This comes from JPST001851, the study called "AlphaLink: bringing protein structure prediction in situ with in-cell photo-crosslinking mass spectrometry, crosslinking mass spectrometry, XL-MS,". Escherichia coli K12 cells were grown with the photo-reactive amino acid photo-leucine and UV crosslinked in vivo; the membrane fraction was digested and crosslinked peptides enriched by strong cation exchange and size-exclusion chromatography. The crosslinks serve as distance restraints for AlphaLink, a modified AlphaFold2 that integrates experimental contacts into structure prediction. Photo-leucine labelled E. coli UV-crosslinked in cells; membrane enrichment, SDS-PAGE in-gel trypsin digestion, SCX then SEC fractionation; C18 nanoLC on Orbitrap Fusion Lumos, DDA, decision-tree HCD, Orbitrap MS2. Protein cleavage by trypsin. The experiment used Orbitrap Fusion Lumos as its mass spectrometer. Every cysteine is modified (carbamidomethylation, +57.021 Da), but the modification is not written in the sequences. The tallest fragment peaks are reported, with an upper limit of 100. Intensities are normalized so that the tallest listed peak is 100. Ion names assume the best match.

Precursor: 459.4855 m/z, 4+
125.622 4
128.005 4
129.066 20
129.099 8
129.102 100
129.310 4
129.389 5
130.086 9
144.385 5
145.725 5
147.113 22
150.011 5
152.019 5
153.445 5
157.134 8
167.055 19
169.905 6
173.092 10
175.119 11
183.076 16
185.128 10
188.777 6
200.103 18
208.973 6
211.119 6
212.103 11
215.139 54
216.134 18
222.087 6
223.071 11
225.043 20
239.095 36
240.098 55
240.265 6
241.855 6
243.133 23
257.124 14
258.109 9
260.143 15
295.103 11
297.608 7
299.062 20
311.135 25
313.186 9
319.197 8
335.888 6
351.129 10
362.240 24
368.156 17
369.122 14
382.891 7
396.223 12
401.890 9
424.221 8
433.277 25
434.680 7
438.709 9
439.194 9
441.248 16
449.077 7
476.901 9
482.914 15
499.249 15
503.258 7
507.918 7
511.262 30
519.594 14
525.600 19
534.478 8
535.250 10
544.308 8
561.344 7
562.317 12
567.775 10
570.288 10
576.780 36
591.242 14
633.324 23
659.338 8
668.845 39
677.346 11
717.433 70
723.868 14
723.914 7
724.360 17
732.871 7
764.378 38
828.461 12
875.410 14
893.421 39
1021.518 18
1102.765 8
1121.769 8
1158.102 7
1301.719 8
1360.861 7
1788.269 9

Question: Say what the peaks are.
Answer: y1-H2O = 129.102; y1-NH3 = 130.086; y1 = 147.113; a2 = 215.139; b2 = 243.133; int(QAL) = 313.186; y3 = 362.240; y4 = 433.277; int(QQAL) = 441.248; b4 = 499.249; y9 2+ = 511.262; y5-H2O = 544.308; y5 = 562.317; y10-H2O 2+ = 567.775; b5 = 570.288; y10 2+ = 576.780; y11 2+ = 633.324; y6-H2O = 659.338; y12 2+ = 668.845; y6 = 677.346; y13-H2O 2+ = 723.868; y13-NH3 2+ = 724.360; y13 2+ = 732.871; y7 = 764.378; y8-H2O = 875.410; y8 = 893.421; y9 = 1021.518

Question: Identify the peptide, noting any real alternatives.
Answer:
1) LEQQALMKESDEASKK (confidence 99%)